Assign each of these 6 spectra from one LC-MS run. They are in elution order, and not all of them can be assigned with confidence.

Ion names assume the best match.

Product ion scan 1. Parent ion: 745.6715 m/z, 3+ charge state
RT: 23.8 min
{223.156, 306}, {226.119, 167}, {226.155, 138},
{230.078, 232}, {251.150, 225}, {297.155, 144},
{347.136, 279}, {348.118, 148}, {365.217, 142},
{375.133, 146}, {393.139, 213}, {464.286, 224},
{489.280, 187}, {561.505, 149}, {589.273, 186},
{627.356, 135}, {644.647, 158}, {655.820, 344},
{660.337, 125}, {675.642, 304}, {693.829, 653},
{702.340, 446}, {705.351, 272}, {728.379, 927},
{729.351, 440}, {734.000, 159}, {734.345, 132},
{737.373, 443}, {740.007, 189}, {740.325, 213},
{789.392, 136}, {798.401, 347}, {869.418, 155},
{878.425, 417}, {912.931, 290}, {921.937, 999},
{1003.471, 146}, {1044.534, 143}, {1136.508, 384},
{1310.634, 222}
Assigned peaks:
223.156,int. LH-CO
230.078,b2
251.150,int. LH
347.136,int. C(cam)SV
375.133,b3-H2O
393.139,b3
655.820,y11++
705.351,y12++
737.373,y6
740.007,parent-NH3+++
789.392,y14-H2O++
798.401,y14++
869.418,y15-H2O++
878.425,y15++
912.931,y16-H2O++
921.937,y16++
1003.471,y17++
1044.534,y9
1310.634,y11
Potential peptides:
* (fo)-NSYSC(cam)SVVHEGLHNHHTTK (less likely)
* NS(fo)YSC(cam)SVVHEGLHNHHTTK (less likely)
The peaks do not settle the modification site.

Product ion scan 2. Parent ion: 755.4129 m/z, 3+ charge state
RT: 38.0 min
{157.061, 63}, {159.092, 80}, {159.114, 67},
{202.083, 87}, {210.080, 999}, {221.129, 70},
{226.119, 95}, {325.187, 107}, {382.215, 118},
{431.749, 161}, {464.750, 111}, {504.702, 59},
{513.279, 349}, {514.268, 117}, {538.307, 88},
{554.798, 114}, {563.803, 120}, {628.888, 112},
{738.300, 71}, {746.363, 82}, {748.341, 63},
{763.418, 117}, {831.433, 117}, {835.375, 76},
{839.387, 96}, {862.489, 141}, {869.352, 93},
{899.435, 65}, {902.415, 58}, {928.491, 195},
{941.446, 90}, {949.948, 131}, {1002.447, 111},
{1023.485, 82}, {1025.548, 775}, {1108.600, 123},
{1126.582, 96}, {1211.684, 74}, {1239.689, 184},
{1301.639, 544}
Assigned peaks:
226.119,int. PQ
325.187,int. PK(fo)A
382.215,b7++
431.749,b8++
464.750,y8++
513.279,b9++
538.307,b5
554.798,b10-H2O++
563.803,b10++
763.418,b7
831.433,y7
862.489,b8
928.491,y8
1025.548,b9
1108.600,b10-H2O
1126.582,b10
1211.684,a11
1239.689,b11
Potential peptides:
* GRPK(fo)APQVYTIPPPKEQMAK (less likely)
* (fo)-GRPKAPQVYTIPPPKEQMAK (less likely)
The peaks do not settle the modification site.

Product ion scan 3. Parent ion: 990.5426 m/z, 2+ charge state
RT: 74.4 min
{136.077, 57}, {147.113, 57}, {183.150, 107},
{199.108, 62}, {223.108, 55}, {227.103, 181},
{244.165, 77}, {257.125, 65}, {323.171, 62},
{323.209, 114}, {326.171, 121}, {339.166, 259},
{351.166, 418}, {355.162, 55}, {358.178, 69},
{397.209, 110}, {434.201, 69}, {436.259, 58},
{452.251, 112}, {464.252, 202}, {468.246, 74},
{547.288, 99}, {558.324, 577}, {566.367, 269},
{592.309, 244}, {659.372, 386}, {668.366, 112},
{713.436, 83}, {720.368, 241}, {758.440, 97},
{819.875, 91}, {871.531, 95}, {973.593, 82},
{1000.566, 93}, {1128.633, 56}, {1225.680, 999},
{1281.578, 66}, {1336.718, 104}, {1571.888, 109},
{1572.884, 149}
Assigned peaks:
147.113,y1
339.166,b3-NH3
452.251,b4-NH3
558.324,y6
659.372,y7
758.440,y8
871.531,y9
1000.566,y10
Potential peptides:
* QVQLQQPGTELVTPGASVK (about even)

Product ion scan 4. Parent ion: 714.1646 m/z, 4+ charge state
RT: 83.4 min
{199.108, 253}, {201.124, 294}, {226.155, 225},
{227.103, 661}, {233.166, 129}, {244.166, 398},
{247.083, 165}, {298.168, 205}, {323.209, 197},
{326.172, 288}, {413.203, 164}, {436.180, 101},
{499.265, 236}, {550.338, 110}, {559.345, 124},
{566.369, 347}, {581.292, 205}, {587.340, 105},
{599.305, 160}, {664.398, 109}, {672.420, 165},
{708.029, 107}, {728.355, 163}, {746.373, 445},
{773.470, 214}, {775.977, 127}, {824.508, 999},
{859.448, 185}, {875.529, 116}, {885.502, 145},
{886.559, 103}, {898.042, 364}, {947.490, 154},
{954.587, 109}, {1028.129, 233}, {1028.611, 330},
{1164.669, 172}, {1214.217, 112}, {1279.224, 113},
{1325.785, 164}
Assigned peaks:
201.124,b2
226.155,y2-H2O
244.166,y2
323.209,int. PPK
326.172,int. VPE
413.203,int. PEVS
559.345,y5
599.305,int. PEVSSV
672.420,y6
773.470,y7
775.977,y14++
824.508,y15++
886.559,y8
898.042,y16++
954.587,y17++
1028.129,y18++
1164.669,y21++
1214.217,y22++
1325.785,y12
Potential peptides:
* TVPEVSSVFIFPPKPKDVLTITLTPK (almost certain)
Termini: one end was not made by the enzyme

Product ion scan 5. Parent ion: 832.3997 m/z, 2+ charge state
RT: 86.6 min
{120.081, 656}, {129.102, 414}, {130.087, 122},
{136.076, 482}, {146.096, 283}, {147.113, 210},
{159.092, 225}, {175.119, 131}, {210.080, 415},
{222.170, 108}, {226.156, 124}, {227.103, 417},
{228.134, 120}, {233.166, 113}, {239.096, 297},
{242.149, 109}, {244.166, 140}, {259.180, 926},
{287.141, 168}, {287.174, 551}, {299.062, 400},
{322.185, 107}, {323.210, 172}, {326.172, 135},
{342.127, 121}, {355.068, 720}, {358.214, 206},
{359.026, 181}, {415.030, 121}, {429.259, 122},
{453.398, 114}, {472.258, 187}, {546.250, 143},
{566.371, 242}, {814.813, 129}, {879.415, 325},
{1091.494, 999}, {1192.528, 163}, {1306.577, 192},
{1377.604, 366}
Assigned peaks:
120.081,Imm-F
175.119,y1
259.180,a2
287.174,b2
358.214,b3
472.258,b4
546.250,y10++
879.415,y8
1091.494,y10
1192.528,y11
1306.577,y12
1377.604,y13
Potential peptides:
* (+26)-IFANTPDSGC(cam)VLGMR (less likely)

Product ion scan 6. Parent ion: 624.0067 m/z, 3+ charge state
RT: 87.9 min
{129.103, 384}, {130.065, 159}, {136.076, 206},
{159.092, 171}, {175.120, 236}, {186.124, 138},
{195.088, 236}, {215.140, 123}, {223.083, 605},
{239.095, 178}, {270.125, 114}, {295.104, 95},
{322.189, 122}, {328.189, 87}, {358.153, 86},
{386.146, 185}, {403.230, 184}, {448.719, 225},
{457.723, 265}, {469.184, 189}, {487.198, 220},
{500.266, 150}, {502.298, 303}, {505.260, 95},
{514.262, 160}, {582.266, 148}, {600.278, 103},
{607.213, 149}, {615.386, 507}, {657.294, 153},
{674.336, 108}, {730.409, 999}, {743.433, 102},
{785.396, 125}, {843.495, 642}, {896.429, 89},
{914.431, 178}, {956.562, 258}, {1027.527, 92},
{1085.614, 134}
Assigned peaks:
136.076,Imm-Y
175.120,y1
186.124,int. GK
195.088,a2
215.140,int. TI
223.083,b2
328.189,int. DLV
358.153,a3
386.146,b3
403.230,y3
448.719,b8-H2O++
457.723,b8++
469.184,b4-H2O
487.198,b4
502.298,y4
505.260,b9-H2O++
514.262,b9++
582.266,b5-H2O
600.278,b5
615.386,y5
657.294,b6
730.409,y6
785.396,b7
843.495,y7
896.429,b8-H2O
914.431,b8
956.562,y8
1027.527,b9
1085.614,y9
Potential peptides:
* (fo)-GHYTIGKEIIDLVLDR (highly likely)

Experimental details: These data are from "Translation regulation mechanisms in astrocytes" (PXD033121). The biological source of the sample is Mus musculus. The digestion used trypsin. Spectra were acquired by HCD fragmentation; the instrument was Q Exactive HF.